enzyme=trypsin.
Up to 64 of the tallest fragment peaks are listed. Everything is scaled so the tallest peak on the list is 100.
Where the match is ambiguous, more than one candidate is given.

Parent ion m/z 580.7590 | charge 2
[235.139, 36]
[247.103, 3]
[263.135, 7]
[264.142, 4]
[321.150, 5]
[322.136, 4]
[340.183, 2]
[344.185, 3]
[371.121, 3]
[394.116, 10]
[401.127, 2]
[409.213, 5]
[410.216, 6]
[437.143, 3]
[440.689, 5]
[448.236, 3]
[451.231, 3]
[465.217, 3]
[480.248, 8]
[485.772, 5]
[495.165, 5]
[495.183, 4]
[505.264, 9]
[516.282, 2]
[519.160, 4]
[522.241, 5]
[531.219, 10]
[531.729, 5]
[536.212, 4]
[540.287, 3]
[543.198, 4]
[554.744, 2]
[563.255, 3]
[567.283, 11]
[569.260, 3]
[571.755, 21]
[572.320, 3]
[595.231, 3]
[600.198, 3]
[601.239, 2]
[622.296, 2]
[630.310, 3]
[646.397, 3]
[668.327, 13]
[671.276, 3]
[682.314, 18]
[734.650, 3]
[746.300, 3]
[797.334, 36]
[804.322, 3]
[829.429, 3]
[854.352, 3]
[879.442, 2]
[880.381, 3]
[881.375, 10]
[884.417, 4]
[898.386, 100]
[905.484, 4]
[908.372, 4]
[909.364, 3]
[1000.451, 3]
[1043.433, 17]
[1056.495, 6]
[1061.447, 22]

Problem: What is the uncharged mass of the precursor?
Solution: Subtract 1.00728 from the m/z and multiply the result by 2: 1159.503 Da.

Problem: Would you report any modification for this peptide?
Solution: No modifications to list.

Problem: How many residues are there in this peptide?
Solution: A total of 10 residues.

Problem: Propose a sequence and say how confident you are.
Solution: VYTDDSAAYR
Probability: 0.99

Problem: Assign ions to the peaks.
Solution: 898.386 y8, 797.334 y7, 235.139 a2, 1061.447 y9, 571.755 precursor-H2O 2+, 682.314 y6, 1043.433 y9-H2O, 567.283 y5, 881.375 y8-NH3, 531.219 y9 2+, 480.248 y4, 263.135 b2, 440.689 y8-H2O 2+, 409.213 y3, 495.165 int YTDD, 321.150 y2-NH3, 880.381 y8-H2O

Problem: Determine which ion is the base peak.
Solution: m/z 898.386 is identified as y8, representing the last 8 residues (TDDSAAYR), charge 1+.

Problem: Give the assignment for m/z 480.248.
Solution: The peak at m/z 480.248 is y4: the last 4 residues (AAYR), charge 1+.

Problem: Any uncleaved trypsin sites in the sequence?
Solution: No missed sites.

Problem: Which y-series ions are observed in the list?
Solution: y3, y4, y5, y6, y7, y8 and y9.